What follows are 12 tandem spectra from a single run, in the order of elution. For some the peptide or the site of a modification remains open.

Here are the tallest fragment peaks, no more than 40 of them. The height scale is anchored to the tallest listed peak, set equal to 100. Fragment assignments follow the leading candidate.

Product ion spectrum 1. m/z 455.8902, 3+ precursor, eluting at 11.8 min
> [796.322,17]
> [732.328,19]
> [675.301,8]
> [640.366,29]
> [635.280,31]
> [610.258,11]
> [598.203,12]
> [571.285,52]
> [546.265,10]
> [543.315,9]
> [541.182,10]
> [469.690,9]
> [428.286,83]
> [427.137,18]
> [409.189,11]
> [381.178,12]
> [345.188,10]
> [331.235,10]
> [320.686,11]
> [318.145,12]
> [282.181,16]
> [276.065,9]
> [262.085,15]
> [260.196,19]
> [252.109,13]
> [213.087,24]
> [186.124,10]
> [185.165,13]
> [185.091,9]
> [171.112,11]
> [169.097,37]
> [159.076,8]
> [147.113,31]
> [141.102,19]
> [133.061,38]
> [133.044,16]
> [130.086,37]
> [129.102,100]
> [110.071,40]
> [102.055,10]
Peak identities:
  147.113 y1 +K
  260.196 y2 +L
  331.235 y3 +A
  428.286 y4 +P
  543.315 y5 +D
  640.366 y6 +P
  320.686 y6++
  427.137 b3 +C(+57.02)EH
  541.182 b4 +N
  598.203 b5 +G
  469.690 b8++ +KPD
  129.102 y1-H2O
  130.086 y1-NH3
  133.044 a1
  262.085 a2
  141.102 PA-CO internal
  169.097 PA internal
  185.091 PD-CO internal
  186.124 GK internal
  213.087 PD internal
  252.109 HN internal
  282.181 PAL internal
  381.178 PDPA internal
  102.055 imm(E)
  110.071 imm(H)
Candidate peptides:
#1 C(+57.02)EHNGKPDPALK (99%)
Formula: C57H92N18O19S | Matched intensity: 70% | Bonds covered: 9 of 11 | Taxon: Mytilus edulis

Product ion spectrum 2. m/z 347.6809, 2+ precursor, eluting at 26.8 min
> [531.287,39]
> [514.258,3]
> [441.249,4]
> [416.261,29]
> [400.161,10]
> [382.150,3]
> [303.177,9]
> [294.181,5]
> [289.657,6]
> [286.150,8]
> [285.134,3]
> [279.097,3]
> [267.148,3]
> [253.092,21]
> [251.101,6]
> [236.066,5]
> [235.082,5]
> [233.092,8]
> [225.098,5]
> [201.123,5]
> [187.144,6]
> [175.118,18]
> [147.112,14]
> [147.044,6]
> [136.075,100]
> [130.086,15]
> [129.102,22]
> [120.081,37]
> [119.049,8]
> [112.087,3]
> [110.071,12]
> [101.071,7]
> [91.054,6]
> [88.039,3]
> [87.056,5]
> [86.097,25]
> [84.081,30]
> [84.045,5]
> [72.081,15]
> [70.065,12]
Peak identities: -
Candidate peptides: no peptide assigned

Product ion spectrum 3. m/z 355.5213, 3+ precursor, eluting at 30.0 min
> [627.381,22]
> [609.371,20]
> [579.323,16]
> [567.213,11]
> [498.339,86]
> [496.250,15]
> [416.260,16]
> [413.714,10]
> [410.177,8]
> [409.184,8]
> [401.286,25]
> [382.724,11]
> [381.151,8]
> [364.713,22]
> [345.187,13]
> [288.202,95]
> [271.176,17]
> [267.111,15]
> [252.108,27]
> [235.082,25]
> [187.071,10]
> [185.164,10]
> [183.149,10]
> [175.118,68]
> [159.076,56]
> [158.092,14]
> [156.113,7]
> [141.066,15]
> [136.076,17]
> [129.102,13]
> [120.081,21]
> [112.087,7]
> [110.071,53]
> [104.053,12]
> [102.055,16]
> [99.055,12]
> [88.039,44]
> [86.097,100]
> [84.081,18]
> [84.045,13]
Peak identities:
  175.118 y1 +R
  288.202 y2 +L
  401.286 y3 +I
  498.339 y4 +P
  627.381 y5 +E
  382.724 y6++ +H
  187.071 b2 +DA
  567.213 b5 +NHE
  158.092 y1-NH3
  271.176 y2-NH3
  609.371 y5-H2O
  88.039 a1
  159.076 a2
  252.108 NH internal
  381.151 NHE internal
  84.045 imm(E-H2O)
  86.097 imm(L/I)
  102.055 imm(E)
  110.071 imm(H)
  112.087 imm(R-NH3)
Candidate peptides:
#1 DANHEPILR (99%)
Formula: C45H73N15O15 | Matched intensity: 71% | Bonds covered: 7 of 8 | Taxon: Mytilus edulis

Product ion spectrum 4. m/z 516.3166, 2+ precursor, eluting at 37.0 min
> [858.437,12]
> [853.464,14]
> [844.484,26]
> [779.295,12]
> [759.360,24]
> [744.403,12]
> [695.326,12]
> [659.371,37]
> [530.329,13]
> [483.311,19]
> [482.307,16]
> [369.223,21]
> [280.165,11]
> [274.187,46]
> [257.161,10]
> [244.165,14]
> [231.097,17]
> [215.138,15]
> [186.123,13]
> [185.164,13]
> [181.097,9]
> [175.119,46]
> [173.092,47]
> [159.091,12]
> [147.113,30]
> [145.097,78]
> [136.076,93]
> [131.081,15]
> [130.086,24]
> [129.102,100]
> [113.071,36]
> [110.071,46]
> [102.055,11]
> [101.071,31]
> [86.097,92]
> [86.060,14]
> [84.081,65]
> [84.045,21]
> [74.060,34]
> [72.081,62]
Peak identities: -
Candidate peptides: no reliable match

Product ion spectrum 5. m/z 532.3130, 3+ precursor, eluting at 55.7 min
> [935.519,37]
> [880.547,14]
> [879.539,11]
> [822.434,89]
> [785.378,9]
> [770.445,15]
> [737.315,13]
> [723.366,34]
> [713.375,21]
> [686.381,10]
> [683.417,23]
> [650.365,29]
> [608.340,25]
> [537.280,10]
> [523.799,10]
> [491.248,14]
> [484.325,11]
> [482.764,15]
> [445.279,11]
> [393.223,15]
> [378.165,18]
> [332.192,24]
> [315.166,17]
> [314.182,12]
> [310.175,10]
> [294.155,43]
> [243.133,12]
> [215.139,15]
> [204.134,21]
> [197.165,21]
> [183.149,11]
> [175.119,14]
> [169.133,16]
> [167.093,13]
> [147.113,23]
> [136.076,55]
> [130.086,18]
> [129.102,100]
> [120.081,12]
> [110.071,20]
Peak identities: -
Candidate peptides: no confident match

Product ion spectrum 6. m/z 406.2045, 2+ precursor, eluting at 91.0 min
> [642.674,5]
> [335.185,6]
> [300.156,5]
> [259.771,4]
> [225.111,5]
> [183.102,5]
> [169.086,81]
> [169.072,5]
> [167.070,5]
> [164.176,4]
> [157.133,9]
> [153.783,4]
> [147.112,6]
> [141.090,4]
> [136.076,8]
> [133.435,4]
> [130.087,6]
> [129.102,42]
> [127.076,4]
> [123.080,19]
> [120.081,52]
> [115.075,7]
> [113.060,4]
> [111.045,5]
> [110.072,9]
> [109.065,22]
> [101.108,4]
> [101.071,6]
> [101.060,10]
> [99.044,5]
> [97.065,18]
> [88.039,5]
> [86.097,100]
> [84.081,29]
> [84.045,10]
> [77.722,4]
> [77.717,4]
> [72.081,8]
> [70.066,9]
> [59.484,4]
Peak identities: -
Candidate peptides: none found

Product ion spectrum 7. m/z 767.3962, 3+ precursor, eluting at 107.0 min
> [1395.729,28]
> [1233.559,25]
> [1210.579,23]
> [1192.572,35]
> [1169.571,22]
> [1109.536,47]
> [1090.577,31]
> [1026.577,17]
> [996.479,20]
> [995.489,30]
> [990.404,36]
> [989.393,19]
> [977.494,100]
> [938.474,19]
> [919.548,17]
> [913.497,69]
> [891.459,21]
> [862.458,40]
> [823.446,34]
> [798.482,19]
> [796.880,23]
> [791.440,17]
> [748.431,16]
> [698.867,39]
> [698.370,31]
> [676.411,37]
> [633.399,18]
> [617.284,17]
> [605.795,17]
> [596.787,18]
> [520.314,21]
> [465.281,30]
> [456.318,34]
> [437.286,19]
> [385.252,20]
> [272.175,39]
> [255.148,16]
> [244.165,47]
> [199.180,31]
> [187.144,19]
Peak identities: -
Candidate peptides: unidentified

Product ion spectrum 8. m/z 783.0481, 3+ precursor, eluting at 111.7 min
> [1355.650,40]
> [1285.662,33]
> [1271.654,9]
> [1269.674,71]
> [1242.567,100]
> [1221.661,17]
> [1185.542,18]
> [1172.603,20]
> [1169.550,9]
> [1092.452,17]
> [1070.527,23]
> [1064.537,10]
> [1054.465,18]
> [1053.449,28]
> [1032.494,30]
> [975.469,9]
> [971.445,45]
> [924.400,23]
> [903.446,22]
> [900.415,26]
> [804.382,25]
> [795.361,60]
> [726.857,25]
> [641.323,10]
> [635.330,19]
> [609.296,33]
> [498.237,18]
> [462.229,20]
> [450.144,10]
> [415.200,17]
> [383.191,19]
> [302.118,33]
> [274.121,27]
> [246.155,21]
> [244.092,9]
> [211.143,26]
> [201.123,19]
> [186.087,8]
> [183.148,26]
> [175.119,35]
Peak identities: -
Candidate peptides: no peptide assigned

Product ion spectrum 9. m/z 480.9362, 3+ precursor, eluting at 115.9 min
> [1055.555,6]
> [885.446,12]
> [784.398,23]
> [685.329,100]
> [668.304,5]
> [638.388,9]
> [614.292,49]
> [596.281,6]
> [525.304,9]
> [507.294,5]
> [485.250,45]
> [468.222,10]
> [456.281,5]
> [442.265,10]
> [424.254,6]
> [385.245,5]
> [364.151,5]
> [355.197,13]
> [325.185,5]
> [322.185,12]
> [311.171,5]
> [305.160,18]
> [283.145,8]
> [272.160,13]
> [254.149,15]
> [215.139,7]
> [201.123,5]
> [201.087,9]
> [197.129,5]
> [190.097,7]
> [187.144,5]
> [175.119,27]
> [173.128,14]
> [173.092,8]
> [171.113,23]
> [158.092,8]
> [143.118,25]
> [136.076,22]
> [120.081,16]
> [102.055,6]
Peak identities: -
Candidate peptides: unidentified
A peptide near this m/z would explain some peaks: VALTGLTVAEYFR [z=3] - b2 171.113, y1 175.119, y2 322.185, b4 385.245, b5 442.265, y3 485.250, y4 614.292, y5 685.329, y6 784.398, y7 885.446, y9 1055.555

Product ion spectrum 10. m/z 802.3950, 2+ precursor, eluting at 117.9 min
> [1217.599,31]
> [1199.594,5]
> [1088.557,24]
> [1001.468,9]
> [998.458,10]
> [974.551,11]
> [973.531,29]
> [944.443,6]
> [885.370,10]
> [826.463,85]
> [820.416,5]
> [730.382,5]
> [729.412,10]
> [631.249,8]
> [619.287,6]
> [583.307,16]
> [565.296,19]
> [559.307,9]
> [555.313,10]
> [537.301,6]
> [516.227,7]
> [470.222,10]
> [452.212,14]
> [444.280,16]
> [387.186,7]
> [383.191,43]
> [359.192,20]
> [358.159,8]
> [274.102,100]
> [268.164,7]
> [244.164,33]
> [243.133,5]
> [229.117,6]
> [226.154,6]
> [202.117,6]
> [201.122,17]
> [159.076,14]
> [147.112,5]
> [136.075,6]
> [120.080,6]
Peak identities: -
Candidate peptides: unidentified

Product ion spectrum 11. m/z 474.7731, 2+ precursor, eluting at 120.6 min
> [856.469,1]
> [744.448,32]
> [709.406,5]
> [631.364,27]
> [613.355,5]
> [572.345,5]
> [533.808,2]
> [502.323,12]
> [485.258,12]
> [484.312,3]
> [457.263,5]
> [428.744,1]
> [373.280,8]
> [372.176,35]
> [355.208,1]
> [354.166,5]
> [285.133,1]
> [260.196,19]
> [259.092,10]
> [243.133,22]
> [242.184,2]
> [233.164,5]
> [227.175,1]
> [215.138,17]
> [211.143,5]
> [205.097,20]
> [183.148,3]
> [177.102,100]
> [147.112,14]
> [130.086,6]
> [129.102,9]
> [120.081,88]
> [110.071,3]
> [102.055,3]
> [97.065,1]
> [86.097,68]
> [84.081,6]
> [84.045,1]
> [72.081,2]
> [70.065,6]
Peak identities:
  147.112 y1 +K
  260.196 y2 +L
  373.280 y3 +I
  502.323 y4 +E
  631.364 y5 +E
  744.448 y6 +L
  205.097 b2 +GF
  129.102 y1-H2O
  130.086 y1-NH3
  242.184 y2-H2O
  484.312 y4-H2O
  613.355 y5-H2O
  177.102 a2
  215.138 LE-CO internal
  227.175 IL internal
  243.133 LE internal
  259.092 EE internal
  354.166 LEE-H2O internal
  372.176 LEE internal
  485.258 LEEI internal
  84.045 imm(E-H2O)
  84.081 imm(K-NH3)
  86.097 imm(L/I)
  102.055 imm(E)
  120.081 imm(F)
Candidate peptides:
#1 GFLEEILK (98%)
Formula: C45H73N9O13 | Matched intensity: 92% | Bonds covered: 6 of 7 | Taxon: Mytilus edulis

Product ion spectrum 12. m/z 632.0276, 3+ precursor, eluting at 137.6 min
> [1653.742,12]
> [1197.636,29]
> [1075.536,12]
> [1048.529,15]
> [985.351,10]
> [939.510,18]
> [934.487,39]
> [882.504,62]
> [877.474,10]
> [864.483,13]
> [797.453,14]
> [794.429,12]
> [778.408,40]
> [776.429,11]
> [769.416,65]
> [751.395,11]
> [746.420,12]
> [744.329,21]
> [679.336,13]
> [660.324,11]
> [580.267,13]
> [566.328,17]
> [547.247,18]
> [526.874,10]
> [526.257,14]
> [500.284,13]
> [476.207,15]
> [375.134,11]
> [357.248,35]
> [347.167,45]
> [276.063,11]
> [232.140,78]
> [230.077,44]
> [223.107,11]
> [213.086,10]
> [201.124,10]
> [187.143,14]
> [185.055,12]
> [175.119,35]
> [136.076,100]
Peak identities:
  357.248 y3 +PLK
  769.416 y7
  882.504 y8 +I
  1197.636 y11 +DTV
  776.429 y15++
  751.395 y7-H2O
  864.483 y8-H2O
  213.086 b2-NH3
  566.328 b6-H2O
  794.429 b8-H2O
Candidate peptides:
#1 QTLLGAIDTVISSHTPLK (90%)
Formula: C84H144N22O27 | Matched intensity: 28% | Bonds covered: 5 of 17 | Taxon: Mytilus edulis

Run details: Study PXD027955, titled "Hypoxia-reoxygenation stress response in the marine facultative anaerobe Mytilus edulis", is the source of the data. The biological source of the sample is Mytilus edulis. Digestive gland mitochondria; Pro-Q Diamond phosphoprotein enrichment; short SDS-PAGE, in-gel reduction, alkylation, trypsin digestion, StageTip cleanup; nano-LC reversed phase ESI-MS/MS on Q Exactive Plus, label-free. Sample conditions: material: digestive gland mitochondria; extract: phosphoprotein enrichment; treatment: hypoxia-reoxygenation (10 min anoxia, 15 min reoxygenation). Cleaved with trypsin.